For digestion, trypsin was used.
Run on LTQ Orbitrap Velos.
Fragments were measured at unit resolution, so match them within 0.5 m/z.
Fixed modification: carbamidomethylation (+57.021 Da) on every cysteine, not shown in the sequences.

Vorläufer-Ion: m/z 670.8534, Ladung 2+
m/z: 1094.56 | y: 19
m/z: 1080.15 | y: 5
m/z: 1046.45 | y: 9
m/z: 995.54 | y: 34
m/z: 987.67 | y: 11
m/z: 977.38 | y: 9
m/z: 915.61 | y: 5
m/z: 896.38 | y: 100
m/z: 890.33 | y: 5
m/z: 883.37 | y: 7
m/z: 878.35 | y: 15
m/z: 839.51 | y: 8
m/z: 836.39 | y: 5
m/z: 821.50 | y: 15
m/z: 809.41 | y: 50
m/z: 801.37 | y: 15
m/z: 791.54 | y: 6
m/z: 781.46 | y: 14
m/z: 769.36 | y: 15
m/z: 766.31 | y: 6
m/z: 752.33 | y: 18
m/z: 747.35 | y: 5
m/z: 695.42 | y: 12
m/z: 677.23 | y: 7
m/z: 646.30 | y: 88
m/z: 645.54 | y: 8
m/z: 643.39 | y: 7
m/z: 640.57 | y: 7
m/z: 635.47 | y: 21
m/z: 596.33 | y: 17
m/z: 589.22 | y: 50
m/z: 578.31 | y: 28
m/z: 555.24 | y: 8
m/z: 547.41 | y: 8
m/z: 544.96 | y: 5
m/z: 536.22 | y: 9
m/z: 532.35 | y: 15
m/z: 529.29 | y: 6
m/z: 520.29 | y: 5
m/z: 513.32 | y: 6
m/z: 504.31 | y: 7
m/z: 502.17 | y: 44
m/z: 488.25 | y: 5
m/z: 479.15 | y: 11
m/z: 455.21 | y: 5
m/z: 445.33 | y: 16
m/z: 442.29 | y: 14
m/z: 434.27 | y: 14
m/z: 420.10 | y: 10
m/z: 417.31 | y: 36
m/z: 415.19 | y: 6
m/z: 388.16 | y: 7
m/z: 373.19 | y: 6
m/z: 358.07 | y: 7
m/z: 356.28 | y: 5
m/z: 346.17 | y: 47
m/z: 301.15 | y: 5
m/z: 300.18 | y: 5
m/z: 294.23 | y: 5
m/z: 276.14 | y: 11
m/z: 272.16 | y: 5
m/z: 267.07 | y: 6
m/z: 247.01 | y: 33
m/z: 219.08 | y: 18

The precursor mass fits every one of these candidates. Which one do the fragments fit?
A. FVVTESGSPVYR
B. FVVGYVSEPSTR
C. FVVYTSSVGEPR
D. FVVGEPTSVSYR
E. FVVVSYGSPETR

E, that is, FVVVSYGSPETR.

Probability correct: 0.99
Fragment ions:
* 276.14 = y2
* 502.17 = y4
* 589.22 = y5
* 646.30 = y6
* 809.41 = y7
* 896.38 = y8
* 995.54 = y9
* 1094.56 = y10
* 247.01 = b2
* 346.17 = b3
* 445.33 = b4
* 532.35 = b5
* 695.42 = b6
* 752.33 = b7
* 839.51 = b8
* 388.16 = y3-NH3
* 878.35 = y8-H2O
* 977.38 = y9-H2O
* 677.23 = b6-H2O
* 821.50 = b8-H2O
* 219.08 = a2
* 417.31 = a4
* 504.31 = a5